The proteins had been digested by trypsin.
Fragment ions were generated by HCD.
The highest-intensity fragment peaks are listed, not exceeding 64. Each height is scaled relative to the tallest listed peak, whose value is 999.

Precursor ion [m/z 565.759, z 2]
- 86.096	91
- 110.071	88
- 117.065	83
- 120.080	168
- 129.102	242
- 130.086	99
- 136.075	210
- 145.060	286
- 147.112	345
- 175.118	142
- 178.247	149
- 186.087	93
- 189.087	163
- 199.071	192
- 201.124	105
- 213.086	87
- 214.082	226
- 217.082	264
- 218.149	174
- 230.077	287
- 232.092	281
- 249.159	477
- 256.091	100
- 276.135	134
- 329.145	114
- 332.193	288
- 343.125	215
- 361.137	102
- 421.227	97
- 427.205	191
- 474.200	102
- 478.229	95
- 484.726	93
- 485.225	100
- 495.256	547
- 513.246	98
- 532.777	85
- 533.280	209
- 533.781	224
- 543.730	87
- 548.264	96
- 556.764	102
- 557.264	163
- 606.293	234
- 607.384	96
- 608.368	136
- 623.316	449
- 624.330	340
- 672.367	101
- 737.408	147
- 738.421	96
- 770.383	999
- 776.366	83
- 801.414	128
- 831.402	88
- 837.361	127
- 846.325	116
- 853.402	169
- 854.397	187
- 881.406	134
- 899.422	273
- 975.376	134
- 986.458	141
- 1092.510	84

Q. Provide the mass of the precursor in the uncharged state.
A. The neutral mass is 1129.503 Da, from (m/z − 1.00728) × 2.

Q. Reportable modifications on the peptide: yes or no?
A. No reportable modification.

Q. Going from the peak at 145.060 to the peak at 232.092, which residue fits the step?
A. The separation is 87.032, consistent with serine (S) at residue mass 87.032.

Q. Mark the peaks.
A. y1 +K at 147.112, y2 +A at 218.149, y3 +N at 332.193, y4 +Y at 495.256, y5 +Q at 623.316, y6 +F at 770.383, y7 +E at 899.422, y8 +S at 986.458, b2 +SG at 145.060, b3 +S at 232.092, b4 +E at 361.137, y1-H2O at 129.102, y1-NH3 at 130.086, y2-NH3 at 201.124, y4-NH3 at 478.229, y5-NH3 at 606.293, y7-H2O at 881.406, y8-H2O²⁺ at 484.726, y8-NH3²⁺ at 485.225, b3-H2O at 214.082, b4-H2O at 343.125, a2 at 117.065, int(NA) at 186.087, int(SE-CO) at 189.087, int(SE-H2O) at 199.071, int(SE) at 217.082, int(FQ) at 276.135, F immonium at 120.080, Y immonium at 136.075

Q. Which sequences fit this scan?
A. {"SGSEFQYNAK": "firm"}